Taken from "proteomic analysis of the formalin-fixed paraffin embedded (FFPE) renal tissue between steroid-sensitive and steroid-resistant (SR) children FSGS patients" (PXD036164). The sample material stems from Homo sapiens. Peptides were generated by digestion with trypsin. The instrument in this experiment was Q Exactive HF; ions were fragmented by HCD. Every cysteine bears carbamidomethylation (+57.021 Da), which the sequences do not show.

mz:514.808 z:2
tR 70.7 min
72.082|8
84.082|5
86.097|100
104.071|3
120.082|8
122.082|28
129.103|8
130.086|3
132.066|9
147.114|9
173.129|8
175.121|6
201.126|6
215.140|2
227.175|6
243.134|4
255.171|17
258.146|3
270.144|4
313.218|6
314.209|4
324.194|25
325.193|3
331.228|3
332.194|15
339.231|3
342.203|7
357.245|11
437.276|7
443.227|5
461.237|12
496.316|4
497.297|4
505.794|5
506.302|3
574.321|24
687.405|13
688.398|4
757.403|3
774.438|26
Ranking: {"[+27.9949]-ILSLLEGQK": "85%"}
Formula: C46H81N11O15 | Monoisotopic mass: 1027.5914 Da | Matched intensity: 74% | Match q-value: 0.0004 | Protein match: Aldehyde dehydrogenase family 3 member A2 (ALDH3A2, P51648) | Residues: 291-299 | Organism: Homo sapiens | Measured neutral mass: 1027.601 Da
Peak assignments: K-17 immonium 84.082, L/I immonium 86.097, y(1)-18 129.103, y(1)-17 130.086, y(1) 147.114, int(LS-28) 173.129, int(LS) 201.126, int(LE-28) 215.140, a(2) 227.175, int(LE) 243.134, b(2) 255.171, y(2)-17 258.146, a(3) 314.209, b(3)-18 324.194, y(3) 332.194, b(3) 342.203, b(4)-18 437.276, y(4)-18 443.227, y(4) 461.237, p-18^2 505.794, y(5) 574.321, y(6) 687.405, y(7) 774.438